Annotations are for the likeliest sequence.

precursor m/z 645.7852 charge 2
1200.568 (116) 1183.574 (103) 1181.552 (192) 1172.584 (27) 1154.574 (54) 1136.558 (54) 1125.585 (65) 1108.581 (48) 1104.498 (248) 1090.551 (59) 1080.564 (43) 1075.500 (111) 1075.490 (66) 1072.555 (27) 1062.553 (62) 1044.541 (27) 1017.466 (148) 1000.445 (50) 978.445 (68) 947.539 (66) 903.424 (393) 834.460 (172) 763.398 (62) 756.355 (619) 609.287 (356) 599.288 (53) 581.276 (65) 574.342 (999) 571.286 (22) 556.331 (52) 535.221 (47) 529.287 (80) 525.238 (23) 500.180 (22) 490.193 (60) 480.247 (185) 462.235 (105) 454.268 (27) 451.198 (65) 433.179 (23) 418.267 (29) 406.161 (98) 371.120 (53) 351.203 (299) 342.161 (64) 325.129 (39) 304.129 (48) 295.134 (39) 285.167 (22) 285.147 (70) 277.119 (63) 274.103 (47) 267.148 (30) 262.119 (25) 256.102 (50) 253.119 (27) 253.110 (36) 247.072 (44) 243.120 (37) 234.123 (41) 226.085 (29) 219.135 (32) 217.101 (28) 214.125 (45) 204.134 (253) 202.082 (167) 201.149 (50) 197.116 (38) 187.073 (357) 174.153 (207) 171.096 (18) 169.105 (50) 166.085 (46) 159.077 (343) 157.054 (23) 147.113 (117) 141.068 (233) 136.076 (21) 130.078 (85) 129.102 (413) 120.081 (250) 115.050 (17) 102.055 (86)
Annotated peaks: 147.113 (y1), 204.134 (y2), 351.203 (y3), 480.247 (y4), 609.287 (y5), 756.355 (y6), 903.424 (y7), 1017.466 (y8), 1104.498 (y9), 187.073 (b2), 274.103 (b3), 129.102 (y1-H2O), 462.235 (y4-H2O), 1000.445 (y8-NH3), 371.120 (b4-NH3), 159.077 (a2), 202.082 (int SN), 234.123 (int NF-CO), 262.119 (int NF), 277.119 (int FE), 406.161 (int FEE), 102.055 (E immonium), 120.081 (F immonium)
Candidate: GESNFFEEFGK (confidence 99%)
Modified residues: none
Explained intensity: 52%
Backbone bonds with an ion: 9 of 10
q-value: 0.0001
Measured neutral mass: 1289.556 Da
Residues the ladder does not order: G1-E2

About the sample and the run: Protease used: trypsin.